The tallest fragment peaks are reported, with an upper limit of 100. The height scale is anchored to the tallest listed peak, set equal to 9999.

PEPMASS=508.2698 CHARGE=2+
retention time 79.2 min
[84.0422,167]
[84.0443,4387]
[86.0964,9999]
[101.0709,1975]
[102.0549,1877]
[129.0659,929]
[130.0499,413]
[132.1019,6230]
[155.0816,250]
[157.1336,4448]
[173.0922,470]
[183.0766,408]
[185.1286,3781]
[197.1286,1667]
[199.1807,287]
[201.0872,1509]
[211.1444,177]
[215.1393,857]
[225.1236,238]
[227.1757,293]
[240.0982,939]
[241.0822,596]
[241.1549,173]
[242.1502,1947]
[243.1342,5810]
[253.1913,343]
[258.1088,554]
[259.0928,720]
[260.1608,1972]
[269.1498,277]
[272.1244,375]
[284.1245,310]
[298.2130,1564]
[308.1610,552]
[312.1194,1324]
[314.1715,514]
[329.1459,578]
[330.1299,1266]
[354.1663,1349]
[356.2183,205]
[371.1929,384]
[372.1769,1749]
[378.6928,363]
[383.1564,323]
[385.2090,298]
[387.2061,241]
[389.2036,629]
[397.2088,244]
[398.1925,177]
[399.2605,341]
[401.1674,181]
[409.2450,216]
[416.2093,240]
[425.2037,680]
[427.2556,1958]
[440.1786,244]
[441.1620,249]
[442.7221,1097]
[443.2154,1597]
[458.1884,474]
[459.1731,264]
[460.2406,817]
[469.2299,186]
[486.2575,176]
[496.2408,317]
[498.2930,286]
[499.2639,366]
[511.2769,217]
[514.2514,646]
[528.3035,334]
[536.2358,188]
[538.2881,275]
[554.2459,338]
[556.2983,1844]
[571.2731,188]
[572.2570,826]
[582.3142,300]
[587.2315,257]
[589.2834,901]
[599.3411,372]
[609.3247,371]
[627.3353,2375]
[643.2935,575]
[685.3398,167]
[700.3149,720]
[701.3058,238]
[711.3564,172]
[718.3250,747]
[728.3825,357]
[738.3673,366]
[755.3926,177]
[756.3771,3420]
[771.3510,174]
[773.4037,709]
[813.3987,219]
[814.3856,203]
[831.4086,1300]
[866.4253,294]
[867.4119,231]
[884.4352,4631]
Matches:
  ALLEEAEQL [secure, 99%]
Chemical formula: C44H74N10O17; Precursor error: +1.7 ppm; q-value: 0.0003; Neutral mass: 1014.525 Da; Stretches of unproven order: A1-L2
Matched peaks: imm E-H2O 84.0443, imm L/I 86.0964, imm Q 101.0709, imm E 102.0549, y(1) 132.1019, a(2) 157.1336, int(EA-CO) 173.0922, int(EA-H2O) 183.0766, b(2) 185.1286, int(LL-CO) 199.1807, int(EA) 201.0872, int(LL) 227.1757, int(EQ-H2O) 240.0982, int(EE-H2O) 241.0822, y(2)-H2O 242.1502, y(2)-NH3 243.1342, int(EQ) 258.1088, int(EE) 259.0928, y(2) 260.1608, b(3) 298.2130, int(EEA-H2O) 312.1194, int(AEQ) 329.1459, int(EEA) 330.1299, int(LLE) 356.2183, y(3)-H2O 371.1929, y(3)-NH3 372.1769, y(3) 389.2036, a(4) 399.2605, b(4)-H2O 409.2450, b(4) 427.2556, y(4)-NH3 443.2154, int(EAEQ) 458.1884, int(EEAE) 459.1731, y(4) 460.2406, parent-H2O(2+) 499.2639, a(5) 528.3035, b(5)-H2O 538.2881, b(5) 556.2983, y(5)-H2O 571.2731, y(5)-NH3 572.2570, y(5) 589.2834, a(6) 599.3411, b(6)-H2O 609.3247, b(6) 627.3353, y(6)-H2O 700.3149, y(6)-NH3 701.3058, y(6) 718.3250, a(7) 728.3825, b(7)-H2O 738.3673, b(7) 756.3771, y(7)-H2O 813.3987, y(7)-NH3 814.3856, y(7) 831.4086, b(8)-H2O 866.4253, b(8)-NH3 867.4119, b(8) 884.4352

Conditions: Sample species: Homo sapiens. Sample details: run type: fraction series; strain: SK-N-MC expressing HLA-A*02:01; material: cells; health: Ewing sarcoma; treatment: interferon gamma; dose: 100 IU/mL; time: 24 h; extract: HLA class I peptides (bb7.2 immunoprecipitation); fraction: 2. No protease was used to prepare these peptides. Data were collected with HCD fragmentation on Orbitrap Fusion.